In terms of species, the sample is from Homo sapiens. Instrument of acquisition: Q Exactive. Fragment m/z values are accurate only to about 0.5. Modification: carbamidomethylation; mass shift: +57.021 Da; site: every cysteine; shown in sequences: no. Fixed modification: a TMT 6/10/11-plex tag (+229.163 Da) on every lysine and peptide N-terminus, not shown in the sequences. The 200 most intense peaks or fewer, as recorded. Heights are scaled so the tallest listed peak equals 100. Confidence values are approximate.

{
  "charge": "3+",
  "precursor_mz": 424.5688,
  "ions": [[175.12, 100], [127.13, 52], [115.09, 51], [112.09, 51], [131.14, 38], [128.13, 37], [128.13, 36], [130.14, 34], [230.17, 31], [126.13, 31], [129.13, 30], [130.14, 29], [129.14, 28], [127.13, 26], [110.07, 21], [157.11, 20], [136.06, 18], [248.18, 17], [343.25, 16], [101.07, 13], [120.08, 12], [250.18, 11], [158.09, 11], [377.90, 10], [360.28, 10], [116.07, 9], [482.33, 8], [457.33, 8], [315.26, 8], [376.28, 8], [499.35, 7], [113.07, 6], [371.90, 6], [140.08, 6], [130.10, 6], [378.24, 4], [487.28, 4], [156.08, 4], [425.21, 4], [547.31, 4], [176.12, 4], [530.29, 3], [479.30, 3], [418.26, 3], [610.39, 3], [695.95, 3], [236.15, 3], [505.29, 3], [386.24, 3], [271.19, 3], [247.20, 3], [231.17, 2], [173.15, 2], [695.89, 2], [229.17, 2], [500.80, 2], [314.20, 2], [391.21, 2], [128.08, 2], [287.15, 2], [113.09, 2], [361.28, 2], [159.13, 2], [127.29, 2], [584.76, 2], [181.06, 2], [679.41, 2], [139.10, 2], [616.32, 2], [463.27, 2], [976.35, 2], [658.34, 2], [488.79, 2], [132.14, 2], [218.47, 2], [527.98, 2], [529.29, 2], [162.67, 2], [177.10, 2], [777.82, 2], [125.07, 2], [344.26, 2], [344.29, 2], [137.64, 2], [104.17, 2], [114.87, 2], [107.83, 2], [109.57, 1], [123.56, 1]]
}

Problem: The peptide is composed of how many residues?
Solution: 8 amino acid residues.

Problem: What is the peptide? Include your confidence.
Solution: EREERAPR [0.90]

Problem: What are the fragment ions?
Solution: y1-H2O = 157.11, y1 = 175.12, y4^2 = 250.18, y3 = 343.25, y7^2 = 457.33, y4-NH3 = 482.33, a2 = 487.28, y4 = 499.35, b6^2 = 500.80